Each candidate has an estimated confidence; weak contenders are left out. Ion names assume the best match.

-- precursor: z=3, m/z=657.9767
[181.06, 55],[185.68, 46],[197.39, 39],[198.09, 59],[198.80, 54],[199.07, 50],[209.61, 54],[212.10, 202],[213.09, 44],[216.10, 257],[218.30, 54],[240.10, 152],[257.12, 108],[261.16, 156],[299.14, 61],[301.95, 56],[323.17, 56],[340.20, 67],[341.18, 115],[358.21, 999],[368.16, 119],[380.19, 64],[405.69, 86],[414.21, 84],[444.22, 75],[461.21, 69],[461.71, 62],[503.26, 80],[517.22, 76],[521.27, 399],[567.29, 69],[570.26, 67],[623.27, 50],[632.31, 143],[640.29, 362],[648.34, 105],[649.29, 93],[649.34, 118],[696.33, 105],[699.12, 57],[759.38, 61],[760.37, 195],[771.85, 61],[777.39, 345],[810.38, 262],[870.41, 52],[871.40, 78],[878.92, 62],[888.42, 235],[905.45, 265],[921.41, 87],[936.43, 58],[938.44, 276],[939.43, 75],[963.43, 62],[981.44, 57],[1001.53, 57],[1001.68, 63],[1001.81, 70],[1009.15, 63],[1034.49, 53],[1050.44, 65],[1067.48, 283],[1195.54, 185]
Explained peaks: 261.16 y2 +NK | 358.21 y3 +P | 521.27 y4 +Y | 649.34 y5 +Q | 777.39 y6 +Q | 905.45 y7 +Q | 1034.49 y8 +E | 771.85 y12²⁺ | 878.92 y14²⁺ +TL | 216.10 b2 +TN | 567.29 b5 +TLH | 696.33 b6 +E | 810.38 b7 +N | 405.69 b7²⁺ | 938.44 b8 +Q | 1067.48 b9 +E | 1195.54 b10 +Q | 340.20 y3-H2O | 341.18 y3-NH3 | 503.26 y4-H2O | 632.31 y5-NH3 | 760.37 y6-NH3 | 888.42 y7-NH3 | 870.41 y14-NH3²⁺ | 198.09 b2-H2O | 199.07 b2-NH3 | 299.14 b3-H2O | 921.41 b8-NH3 | 1050.44 b9-NH3 | 212.10 internal-PN | 257.12 internal-QQ | 380.19 internal-LHE
Suggested sequence: TNTLHENQEQQQYPNK, probability 99%
Formula: C82H126N26O31 | Monoisotopic mass: 1970.9082 Da | Error: +0.0 ppm | Bond coverage: 12 of 15 | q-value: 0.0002 | Protein match: DNA repair and recombination protein RAD52 (RAD52, P06778) | Residues: 185-200 | Observed mass: 1970.908 Da | Order not shown by the fragments: T1-N2, T3-L4, N15-K16

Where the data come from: The sample was prepared from Saccharomyces cerevisiae. Recorded for this sample: material: affinity pull-down eluate. Proteins were cut into peptides with trypsin. Acquired on Orbitrap Fusion Lumos. Processing: isotope clusters collapsed and converted to charge 1; other peaks left as measured.